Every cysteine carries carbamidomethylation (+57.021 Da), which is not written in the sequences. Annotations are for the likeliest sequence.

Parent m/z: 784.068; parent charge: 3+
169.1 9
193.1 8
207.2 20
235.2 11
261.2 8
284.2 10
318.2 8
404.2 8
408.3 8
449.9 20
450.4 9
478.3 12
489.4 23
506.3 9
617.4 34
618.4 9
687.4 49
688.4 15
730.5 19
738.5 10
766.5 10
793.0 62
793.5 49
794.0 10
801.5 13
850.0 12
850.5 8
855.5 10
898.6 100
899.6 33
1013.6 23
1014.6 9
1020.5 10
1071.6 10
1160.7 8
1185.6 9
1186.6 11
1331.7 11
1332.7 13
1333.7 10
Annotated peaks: a2 = 193.1, b3-H2O = 318.2, y8(2+) = 449.9, a5 = 478.3, y4 = 489.4, b5 = 506.3, y5 = 617.4, y5 13C = 618.4, y6 = 730.5, a7 = 738.5, b7 or b15-H2O(2+) = 766.5, y15(2+) = 793.0, y7 = 801.5, y8 = 898.6, y8 13C = 899.6, y9 = 1013.6, y9 13C = 1014.6, y10 = 1160.7, y12 = 1331.7
Shortlist: {"GYDGIFLPGVGNFDPAIQSINR": 0.90}
Modifications: none | Theoretical neutral mass: 2349.1753 Da | Share of listed intensity explained: 58% | Source protein: Imidazole glycerol phosphate synthase subunit HisH (hisH, A9A5X2) | Measured neutral mass: 2349.182 Da

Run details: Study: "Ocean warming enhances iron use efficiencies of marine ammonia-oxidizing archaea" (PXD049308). This one is from Nitrosopumilus maritimus SCM1. Recorded for this sample: strain: SCM1; material: whole cells; medium: trace metal clean medium with 1 mM ammonia. Cleavage enzyme: trypsin. Instrument used: Orbitrap Fusion. Expect fragment mass errors of up to 0.5 m/z.